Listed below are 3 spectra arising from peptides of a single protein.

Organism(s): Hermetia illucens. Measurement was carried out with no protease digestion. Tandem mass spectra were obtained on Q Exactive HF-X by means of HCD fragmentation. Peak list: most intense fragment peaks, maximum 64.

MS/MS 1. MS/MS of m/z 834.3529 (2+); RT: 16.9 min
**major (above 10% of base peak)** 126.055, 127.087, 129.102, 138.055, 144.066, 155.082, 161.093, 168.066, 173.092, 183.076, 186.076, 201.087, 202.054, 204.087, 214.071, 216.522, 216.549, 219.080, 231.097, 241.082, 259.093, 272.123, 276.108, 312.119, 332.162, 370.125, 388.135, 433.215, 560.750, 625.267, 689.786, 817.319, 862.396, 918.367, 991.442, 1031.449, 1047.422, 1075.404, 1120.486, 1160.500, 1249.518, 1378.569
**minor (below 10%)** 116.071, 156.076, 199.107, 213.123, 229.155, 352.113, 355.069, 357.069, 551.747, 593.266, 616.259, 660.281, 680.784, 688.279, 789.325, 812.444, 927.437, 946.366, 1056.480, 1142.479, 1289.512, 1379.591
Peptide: AM(+15.99)LTGKDEEEEEEAA
Confidence: 99%
Other candidates: none
Peak labels: 161.093 y2, 219.080 b2, 332.162 b3, 433.215 b4, 862.396 b8, 991.442 b9, 1120.486 b10, 560.750 b10(2+), 1249.518 b11, 625.267 b11(2+), 1378.569 b12, 689.786 b12(2+), 272.123 y3-H2O, 155.082 b2-CH4SO, 927.437 b9-CH4SO, 1056.480 b10-CH4SO, 551.747 b10-H2O(2+), 616.259 b11-H2O(2+), 680.784 b12-H2O(2+), 370.125 internal EEE-H2O, 388.135 internal EEE

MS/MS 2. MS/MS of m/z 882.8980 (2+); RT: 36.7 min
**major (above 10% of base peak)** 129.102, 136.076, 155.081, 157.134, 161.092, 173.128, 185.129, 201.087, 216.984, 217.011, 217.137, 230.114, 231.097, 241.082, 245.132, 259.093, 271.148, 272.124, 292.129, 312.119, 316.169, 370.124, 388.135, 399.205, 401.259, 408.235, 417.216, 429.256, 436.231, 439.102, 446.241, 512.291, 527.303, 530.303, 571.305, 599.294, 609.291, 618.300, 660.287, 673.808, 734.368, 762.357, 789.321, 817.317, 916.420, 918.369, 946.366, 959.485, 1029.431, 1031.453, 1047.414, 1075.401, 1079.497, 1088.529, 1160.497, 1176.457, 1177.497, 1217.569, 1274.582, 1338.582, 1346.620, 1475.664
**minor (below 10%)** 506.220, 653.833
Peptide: IAMLTGKDEEEEEEAA
Confidence: 99%
Other candidates: none
Peak labels: 161.092 y2, 185.129 b2, 316.169 b3, 429.256 b4, 530.303 b5, 959.485 b9, 1088.529 b10, 1217.569 b11, 609.291 b11(2+), 1346.620 b12, 673.808 b12(2+), 1475.664 b13, 272.124 y3-H2O, 512.291 b5-H2O, 157.134 a2, 401.259 a4, 370.124 internal EEE-H2O, 388.135 internal EEE, 417.216 internal AMLT

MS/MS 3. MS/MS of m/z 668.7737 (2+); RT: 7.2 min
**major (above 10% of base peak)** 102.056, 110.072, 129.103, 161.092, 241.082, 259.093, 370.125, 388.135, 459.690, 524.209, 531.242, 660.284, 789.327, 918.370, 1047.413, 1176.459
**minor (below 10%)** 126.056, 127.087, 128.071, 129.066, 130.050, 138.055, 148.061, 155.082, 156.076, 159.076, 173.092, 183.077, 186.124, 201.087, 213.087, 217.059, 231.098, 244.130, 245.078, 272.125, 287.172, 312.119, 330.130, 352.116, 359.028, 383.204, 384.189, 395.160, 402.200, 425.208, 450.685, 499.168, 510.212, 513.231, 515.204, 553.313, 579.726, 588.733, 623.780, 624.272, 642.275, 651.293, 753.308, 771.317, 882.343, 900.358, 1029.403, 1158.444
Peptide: TGKDEEEEEEAA
Confidence: 99%
Other candidates: none
Peak labels: 161.092 y2, 159.076 b2, 287.172 b3, 402.200 b4, 531.242 b5, 660.284 b6, 789.327 b7, 918.370 b8, 459.690 b8(2+), 1047.413 b9, 524.209 b9(2+), 1176.459 b10, 588.733 b10(2+), 272.125 y3-H2O, 384.189 b4-H2O, 513.231 b5-H2O, 642.275 b6-H2O, 771.317 b7-H2O, 900.358 b8-H2O, 450.685 b8-H2O(2+), 1029.403 b9-H2O, 515.204 b9-H2O(2+), 1158.444 b10-H2O, 579.726 b10-H2O(2+), 173.092 internal EA-CO, 183.077 internal EA-H2O, 186.124 internal GK, 201.087 internal EA, 231.098 internal EE-CO, 241.082 internal EE-H2O, 244.130 internal KD, 245.078 internal DE, 259.093 internal EE, 312.119 internal EEA-H2O, 330.130 internal EEA, 370.125 internal EEE-H2O, 388.135 internal EEE, 102.056 imm E

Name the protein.
EF-hand domain-containing protein (HERILL_LOCUS8170, A0A7R8YX06).

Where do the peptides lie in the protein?
IAMLTGKDEEEEEEAA (205-220), AMLTGKDEEEEEEAA (206-220), TGKDEEEEEEAA (209-220).

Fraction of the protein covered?
Sequence coverage is 7% (16 of 220 residues).